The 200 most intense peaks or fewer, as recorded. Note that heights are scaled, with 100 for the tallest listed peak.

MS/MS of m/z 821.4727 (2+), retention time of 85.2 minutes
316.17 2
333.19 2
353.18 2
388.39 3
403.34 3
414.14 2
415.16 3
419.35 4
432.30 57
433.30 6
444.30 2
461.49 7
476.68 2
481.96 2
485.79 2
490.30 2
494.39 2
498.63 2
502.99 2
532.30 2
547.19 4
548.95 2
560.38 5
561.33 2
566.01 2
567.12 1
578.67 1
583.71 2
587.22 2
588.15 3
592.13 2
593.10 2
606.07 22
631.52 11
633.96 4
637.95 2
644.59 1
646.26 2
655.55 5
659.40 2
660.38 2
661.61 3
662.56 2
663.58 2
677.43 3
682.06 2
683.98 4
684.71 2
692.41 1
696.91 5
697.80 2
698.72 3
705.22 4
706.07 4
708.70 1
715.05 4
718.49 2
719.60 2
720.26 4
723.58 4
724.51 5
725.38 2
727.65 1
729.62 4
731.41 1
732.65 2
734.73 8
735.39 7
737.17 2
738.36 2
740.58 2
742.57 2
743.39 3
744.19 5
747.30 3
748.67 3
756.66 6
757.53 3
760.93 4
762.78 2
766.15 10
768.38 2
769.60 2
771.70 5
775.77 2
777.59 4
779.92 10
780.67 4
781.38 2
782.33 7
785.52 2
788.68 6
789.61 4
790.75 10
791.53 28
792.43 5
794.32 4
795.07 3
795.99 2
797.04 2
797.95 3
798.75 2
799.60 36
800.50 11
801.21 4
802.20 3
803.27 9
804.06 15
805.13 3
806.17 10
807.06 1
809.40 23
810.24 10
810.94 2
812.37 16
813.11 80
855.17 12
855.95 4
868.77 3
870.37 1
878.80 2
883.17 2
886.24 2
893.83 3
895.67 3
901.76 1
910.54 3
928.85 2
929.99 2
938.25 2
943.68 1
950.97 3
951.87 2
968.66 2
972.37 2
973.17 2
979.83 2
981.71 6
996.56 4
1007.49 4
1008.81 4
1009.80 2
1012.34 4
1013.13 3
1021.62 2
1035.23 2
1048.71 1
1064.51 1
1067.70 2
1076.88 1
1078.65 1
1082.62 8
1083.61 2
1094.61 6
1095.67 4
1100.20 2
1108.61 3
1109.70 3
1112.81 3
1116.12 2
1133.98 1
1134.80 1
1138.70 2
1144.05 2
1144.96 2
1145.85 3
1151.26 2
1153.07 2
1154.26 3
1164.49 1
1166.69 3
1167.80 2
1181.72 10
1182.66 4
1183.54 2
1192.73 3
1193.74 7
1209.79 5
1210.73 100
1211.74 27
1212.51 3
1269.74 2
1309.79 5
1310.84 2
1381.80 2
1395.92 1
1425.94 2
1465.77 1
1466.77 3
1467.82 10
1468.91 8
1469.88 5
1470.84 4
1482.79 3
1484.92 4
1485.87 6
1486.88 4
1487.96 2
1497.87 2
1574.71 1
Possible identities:
  (tmtpro)-RVTAYTVDVTGR (99%)
Modified residues: a TMTpro tag on the N-terminus
Formula: C65[13C]7H121N19[15N]2O22
Calculated monoisotopic mass: 1640.9171 Da
Source protein: Neuroblast differentiation-associated protein AHNAK (AHNAK, Q09666)
Protein's organism: Homo sapiens
Fragment matches:
mz,ion
1210.73,b8
432.30,y4
1211.74,b8 isotope
606.07,b8++
812.37,parent-H2O++
1181.72,y11
1467.82,b11
1082.62,y10
734.73,b11++
1468.91,b11 isotope
1193.74,b8-NH3
560.38,b2
1309.79,b9
1182.66,y11 isotope
996.56,b6
910.54,y8
895.67,b5
1192.73,b8-H2O
333.19,y3
316.17,y3-NH3
561.33,b2 isotope
1310.84,b9 isotope
1083.61,y10 isotope

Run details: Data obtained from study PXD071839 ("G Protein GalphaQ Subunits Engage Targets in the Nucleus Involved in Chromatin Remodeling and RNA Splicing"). Organism of origin: Homo sapiens. Proximity labeling screen to identify signaling partners of the G protein alpha subunit Galphaq in HEK293A cells using TurboID fused to wild-type or constitutively active (Q209L) Galphaq, with a plasma membrane-targeted TurboID-CaaX as a non-specific control, each in triplicate. Biotinylated proteins were captured by streptavidin and quantified by TMT10plex multiplexed LC-MS/MS. The sample: strain: HEK293A; material: cells; extract: streptavidin pulldown of biotinylated proteins; multiplexed conditions: Galphaq(Q209L)-TurboID, Galphaq(wild type)-TurboID, TurboID-CaaX control. The protease here was trypsin. The fragmentation method was CID, and the measurements were made on Orbitrap Fusion. Expect fragment mass errors of up to 0.5 m/z.